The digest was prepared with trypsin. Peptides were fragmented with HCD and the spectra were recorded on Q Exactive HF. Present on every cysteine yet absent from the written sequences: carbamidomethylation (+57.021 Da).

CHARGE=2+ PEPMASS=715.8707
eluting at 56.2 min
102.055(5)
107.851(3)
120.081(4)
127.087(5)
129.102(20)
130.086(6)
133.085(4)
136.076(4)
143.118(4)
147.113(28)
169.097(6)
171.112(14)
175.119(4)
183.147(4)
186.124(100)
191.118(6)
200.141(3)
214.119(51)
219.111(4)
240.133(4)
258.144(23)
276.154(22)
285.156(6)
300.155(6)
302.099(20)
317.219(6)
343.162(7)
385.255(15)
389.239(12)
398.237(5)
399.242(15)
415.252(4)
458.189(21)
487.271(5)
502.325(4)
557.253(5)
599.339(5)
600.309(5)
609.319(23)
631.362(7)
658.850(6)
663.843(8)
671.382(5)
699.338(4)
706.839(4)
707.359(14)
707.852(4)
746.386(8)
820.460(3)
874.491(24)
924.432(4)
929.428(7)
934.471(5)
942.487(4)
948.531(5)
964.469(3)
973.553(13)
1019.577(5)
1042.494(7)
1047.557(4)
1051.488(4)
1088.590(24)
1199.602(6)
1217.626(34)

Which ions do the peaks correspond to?
147.113: y1
276.154: y2
389.239: y3
502.325: y4
631.362: y5
746.386: y6
874.491: y7
973.553: y8
1088.590: y9
1217.626: y10
609.319: y10++
658.850: y11++
214.119: b2
343.162: b3
458.189: b4
557.253: b5
929.428: b8
1042.494: b9
129.102: y1-H2O
130.086: y1-NH3
258.144: y2-H2O
1199.602: y10-H2O
600.309: y10-H2O++
186.124: a2
707.359: precursor-NH3++
102.055: imm. E

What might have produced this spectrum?
- NVEDVKDEIIEK 0.99
Further peaks fit a co-eluting peptide: AVEIAQQAHVPLR (2+, m/z 716.41): b2 171.112, y1 175.119, b3 300.155, y3 385.255, y8 948.531, y9 1019.577, b10 1047.557